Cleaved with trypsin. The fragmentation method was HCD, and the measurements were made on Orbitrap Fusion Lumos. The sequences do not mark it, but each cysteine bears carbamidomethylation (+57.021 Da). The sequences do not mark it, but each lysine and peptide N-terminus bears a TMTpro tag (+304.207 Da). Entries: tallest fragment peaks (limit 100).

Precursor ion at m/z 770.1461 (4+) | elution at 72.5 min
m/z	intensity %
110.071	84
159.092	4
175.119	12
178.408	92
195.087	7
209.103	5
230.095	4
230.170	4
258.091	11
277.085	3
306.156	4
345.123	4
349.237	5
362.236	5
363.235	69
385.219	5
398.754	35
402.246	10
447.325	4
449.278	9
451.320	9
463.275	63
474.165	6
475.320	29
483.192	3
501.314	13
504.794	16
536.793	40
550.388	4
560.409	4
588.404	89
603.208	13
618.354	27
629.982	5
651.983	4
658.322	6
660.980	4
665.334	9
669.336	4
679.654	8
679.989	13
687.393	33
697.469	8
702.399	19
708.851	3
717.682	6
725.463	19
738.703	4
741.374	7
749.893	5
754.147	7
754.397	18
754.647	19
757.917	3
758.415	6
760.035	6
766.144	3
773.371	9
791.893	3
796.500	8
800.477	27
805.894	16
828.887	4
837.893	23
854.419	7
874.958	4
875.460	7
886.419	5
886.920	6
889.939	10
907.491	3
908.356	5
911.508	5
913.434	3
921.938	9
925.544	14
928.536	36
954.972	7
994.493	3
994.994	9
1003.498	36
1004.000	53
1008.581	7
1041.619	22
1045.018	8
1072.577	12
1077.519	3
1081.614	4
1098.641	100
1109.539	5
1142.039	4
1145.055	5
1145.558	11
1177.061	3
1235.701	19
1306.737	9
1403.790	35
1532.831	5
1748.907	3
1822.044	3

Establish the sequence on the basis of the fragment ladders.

The 4+ precursor ion, m/z 770.1461, has neutral mass 3076.555 Da.

y series read C-terminus first; origin at water plus a proton (19.018):
y1 175.119: +156.101 = R
y3 402.246: +227.127 = maybe A + R, or L/I + N, or Q + V; order not shown
y4 501.314: +99.068 = V
y5 687.393: +186.079 = W
y6 800.477: +113.084 = L/I
y7 928.536: +128.059 = Q
y8 1041.619: +113.083 = L/I
y9 1098.641: +57.022 = G
y10 1235.701: +137.060 = H
y11 1306.737: +71.036 = A
y12 1403.790: +97.053 = P
y13 1532.831: +129.041 = E
y15 1748.907: +216.076 = maybe D + T, or E + S; order not shown
Taking the last y ion from MH+ leaves 1328.66 = a stretch of undetermined residues

b series, read from the N-terminus, starting from a proton (1.007):
b1 362.236: +361.229 = G with the terminal +304.21
b2 475.320: +113.084 = L/I
b3 588.404: +113.084 = L/I
b4 725.463: +137.059 = H
b5 796.500: +71.037 = A
b6 925.544: +129.044 = E
b7 1072.577: +147.033 = M(+15.99)

From b 1072.577, y 1748.907 and the neutral mass: 257.09 = maybe C(+57.02) + P, or E + Q; order not shown

What the steps support is GLLHAEM[Oxidation]<257.09><216.076>EPAHGLQLWV<227.127>R; they leave the rest open. Any L could be I.

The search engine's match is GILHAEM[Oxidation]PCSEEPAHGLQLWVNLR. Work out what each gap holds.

PC[Carbamidomethyl] weighs 257.083, for the gap of 257.09.
SE weighs 216.075, for the gap of 216.076.
NL weighs 227.127, for the gap of 227.127.
The peptide's calculated mass is 3076.555 Da.

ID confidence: high, 99%
Ion assignments: 110.071: Imm-H; 159.092: Imm-W; 175.119: y1; 195.087: int. HG; 209.103: int. HA; 230.095: int. PC-CO; 258.091: int. PC; 277.085: int. EM[Oxidation]; 306.156: int. PAH; 345.123: int. PCS; 362.236: b1; 363.235: b4++; 385.219: y3-NH3; 398.754: b5++; 402.246: y3; 447.325: a2; 463.275: b6++; 474.165: int. PCSE; 475.320: b2; 501.314: y4; 536.793: b7++; 560.409: a3; 588.404: b3; 603.208: int. PCSEE; 618.354: y10++; 665.334: b9++; 669.336: y17+++; 679.654: b16+++; 679.989: b16+++ 13C; 687.393: y5; 697.469: a4; 702.399: y12++; 708.851: b10++; 725.463: b4; 754.147: prec-CH4SO++++; 754.397: prec-CH4SO++++ 13C; 754.647: prec-CH4SO++++ 13C2; 757.917: y13-H2O++; 758.415: y13-H2O++ 13C; 760.035: b18+++; 773.371: b11++; 796.500: b5; 800.477: y6; 828.887: b12-H2O++; 837.893: b12++; 874.958: y15++; 875.460: y15++ 13C; 886.419: b13++; 886.920: b13++ 13C; 911.508: y7-NH3; 921.938: b14++; 925.544: b6; 928.536: y7; 954.972: y16++; 994.493: y17-H2O++; 994.994: y17-NH3++; 1003.498: y17++; 1004.000: y17++ 13C; 1008.581: b7-CH4SO; 1041.619: y8; 1072.577: b7; 1081.614: y9-NH3; 1098.641: y9; 1145.055: y20-CH4SO++; 1145.558: y20-CH4SO++ 13C; 1177.061: y20++; 1235.701: y10; 1306.737: y11; 1403.790: y12; 1532.831: y13; 1748.907: y15